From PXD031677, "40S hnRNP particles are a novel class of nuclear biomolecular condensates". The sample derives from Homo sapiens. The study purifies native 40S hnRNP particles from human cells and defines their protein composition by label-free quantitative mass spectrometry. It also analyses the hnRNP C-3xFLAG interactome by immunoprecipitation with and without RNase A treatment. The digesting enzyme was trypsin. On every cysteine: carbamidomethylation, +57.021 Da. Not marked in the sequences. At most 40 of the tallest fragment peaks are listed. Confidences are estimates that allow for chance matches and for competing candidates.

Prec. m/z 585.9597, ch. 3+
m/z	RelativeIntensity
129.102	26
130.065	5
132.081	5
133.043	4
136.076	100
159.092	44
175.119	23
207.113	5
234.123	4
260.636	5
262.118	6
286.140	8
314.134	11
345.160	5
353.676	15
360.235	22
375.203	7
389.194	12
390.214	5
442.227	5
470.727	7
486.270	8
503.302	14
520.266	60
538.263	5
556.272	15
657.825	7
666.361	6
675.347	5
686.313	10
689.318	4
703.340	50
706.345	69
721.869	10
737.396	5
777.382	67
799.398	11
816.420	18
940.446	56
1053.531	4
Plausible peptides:
1. [Acetyl]-GDVKNFLYAWCGKR (0.99)
Chemical formula: C80H118N22O21S
Theoretical neutral mass: 1754.8563 Da
Error: +0.6 ppm
Explained intensity: 90%
Backbone bonds with an ion: 10 of 13
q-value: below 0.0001
Observed mass: 1754.857 Da
Stretches of unproven order: G1-V3, G12-K13
Peaks accounted for:
m/z 133.043: imm(C(cam))
m/z 136.076: imm(Y)
m/z 159.092: imm(W)
m/z 175.119: y1
m/z 234.123: internal NF-28
m/z 260.636: y4^2
m/z 262.118: internal NF
m/z 286.140: a3
m/z 314.134: b3
m/z 345.160: y5-17^2
m/z 353.676: y5^2
m/z 360.235: y3
m/z 375.203: internal NFL
m/z 389.194: y6^2
m/z 390.214: internal KNF
m/z 442.227: b4
m/z 470.727: y7^2
m/z 520.266: y4
m/z 538.263: b5-18
m/z 556.272: b5
m/z 657.825: y10^2
m/z 675.347: a6
m/z 686.313: b6-17
m/z 689.318: y5-17
m/z 703.340: b6
m/z 706.345: y5
m/z 721.869: y11^2
m/z 777.382: y6
m/z 799.398: b7-17
m/z 816.420: b7
m/z 940.446: y7
m/z 1053.531: y8